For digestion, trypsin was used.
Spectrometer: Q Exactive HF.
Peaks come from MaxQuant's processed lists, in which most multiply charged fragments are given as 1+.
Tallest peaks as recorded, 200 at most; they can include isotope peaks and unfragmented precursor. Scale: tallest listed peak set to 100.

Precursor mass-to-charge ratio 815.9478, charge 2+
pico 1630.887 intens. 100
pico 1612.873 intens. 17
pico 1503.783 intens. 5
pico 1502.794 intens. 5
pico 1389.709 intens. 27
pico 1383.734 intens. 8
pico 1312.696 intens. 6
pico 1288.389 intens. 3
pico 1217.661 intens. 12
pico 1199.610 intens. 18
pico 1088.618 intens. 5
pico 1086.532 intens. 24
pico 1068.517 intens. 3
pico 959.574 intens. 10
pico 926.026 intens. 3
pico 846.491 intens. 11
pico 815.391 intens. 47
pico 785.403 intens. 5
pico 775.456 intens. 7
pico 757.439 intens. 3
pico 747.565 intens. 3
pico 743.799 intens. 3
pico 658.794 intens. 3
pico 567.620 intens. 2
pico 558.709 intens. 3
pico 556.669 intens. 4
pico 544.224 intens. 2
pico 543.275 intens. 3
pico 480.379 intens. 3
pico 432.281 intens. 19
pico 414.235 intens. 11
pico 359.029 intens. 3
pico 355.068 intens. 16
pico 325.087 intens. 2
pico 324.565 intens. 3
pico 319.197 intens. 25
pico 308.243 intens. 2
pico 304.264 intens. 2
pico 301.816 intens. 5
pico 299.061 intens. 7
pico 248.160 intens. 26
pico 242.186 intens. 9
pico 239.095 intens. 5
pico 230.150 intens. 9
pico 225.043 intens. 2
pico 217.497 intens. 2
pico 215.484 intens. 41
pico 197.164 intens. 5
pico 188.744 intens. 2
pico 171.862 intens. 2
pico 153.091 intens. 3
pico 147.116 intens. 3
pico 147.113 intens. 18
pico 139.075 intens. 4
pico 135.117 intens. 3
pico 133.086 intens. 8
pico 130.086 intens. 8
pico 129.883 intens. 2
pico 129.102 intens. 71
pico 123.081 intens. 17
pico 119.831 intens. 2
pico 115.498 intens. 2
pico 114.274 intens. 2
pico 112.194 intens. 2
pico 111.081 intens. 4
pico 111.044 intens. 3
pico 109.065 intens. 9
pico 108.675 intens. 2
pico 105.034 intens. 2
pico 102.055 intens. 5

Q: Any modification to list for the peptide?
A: No, there is none to report.

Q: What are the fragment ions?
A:
147.113  y_1
248.160  y_2
319.197  y_3
432.281  y_4
775.456  y_7
846.491  y_8
959.574  y_9
1088.618  y_10
1217.661  y_11
1389.709  y_13
1502.794  y_14
242.186  b_2
414.235  b_4
543.275  b_5
785.403  b_7
1086.532  b_10
1199.610  b_11
1312.696  b_12
1383.734  b_13
129.102  y_1-H2O
130.086  y_1-NH3
230.150  y_2-H2O
757.439  y_7-H2O
1068.517  b_10-H2O
1630.887  precursor
102.055  Imm-E

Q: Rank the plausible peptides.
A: KLGDEELATEILATK
ID confidence: 99%

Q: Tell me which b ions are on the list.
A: b2, b4, b5, b7, b10, b11, b12 and b13.

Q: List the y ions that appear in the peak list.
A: y1, y2, y3, y4, y7, y8, y9, y10, y11, y13 and y14.